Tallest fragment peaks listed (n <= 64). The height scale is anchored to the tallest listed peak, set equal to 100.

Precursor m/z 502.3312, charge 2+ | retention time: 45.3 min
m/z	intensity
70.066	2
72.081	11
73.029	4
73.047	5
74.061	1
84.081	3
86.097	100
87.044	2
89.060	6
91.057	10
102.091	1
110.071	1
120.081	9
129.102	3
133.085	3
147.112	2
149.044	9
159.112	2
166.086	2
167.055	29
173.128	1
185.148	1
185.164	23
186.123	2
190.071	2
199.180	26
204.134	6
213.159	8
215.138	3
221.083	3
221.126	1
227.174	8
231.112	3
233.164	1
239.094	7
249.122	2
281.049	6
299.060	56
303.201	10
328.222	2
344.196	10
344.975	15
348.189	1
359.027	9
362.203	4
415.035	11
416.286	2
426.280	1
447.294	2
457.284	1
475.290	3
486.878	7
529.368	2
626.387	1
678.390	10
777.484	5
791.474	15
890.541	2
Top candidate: IIFTLIVGK
Match confidence: very high, 99%
Elemental formula: C50H86N10O11 | Theoretical neutral mass: 1002.6478 Da | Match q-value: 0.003 | Species: Homo sapiens | Precursor neutral mass: 1002.648 Da
Peak assignments:
70.066	2	unknown
72.081	11	imm(V)
73.029	4	unknown
73.047	5	unknown
74.061	1	imm(T)
84.081	3	imm(K-NH3)
86.097	100	imm(L/I)
87.044	2	unknown
89.060	6	unknown
91.057	10	unknown
102.091	1	unknown
110.071	1	unknown
120.081	9	imm(F)
129.102	3	y1-H2O
133.085	3	unknown
147.112	2	y1
149.044	9	unknown
159.112	2	unknown
166.086	2	unknown
167.055	29	unknown
173.128	1	unknown
185.148	1	unknown
185.164	23	unknown
186.123	2	y2-H2O
190.071	2	unknown
199.180	26	a2
204.134	6	y2
213.159	8	unknown
215.138	3	unknown
221.083	3	unknown
221.126	1	unknown
227.174	8	b2
231.112	3	unknown
233.164	1	unknown
239.094	7	unknown
249.122	2	unknown
281.049	6	unknown
299.060	56	unknown
303.201	10	y3
328.222	2	int TLI
344.196	10	int IFT-H2O
344.975	15	unknown
348.189	1	unknown
359.027	9	unknown
362.203	4	int IFT
415.035	11	unknown
416.286	2	y4
426.280	1	unknown
447.294	2	a4
457.284	1	b4-H2O
475.290	3	b4
486.878	7	unknown
529.368	2	y5
626.387	1	unknown
678.390	10	unknown
777.484	5	y7
791.474	15	unknown
890.541	2	unknown

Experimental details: In terms of species, the sample is from Homo sapiens. The sample: material: kidney tumour tissue; clinical group: renal cell carcinoma; extract: HLA class I immunopeptides (W6/32 immunoprecipitation); fraction: 8. No digest: the peptides were measured without adding a protease. The spectra were recorded on Q Exactive HF.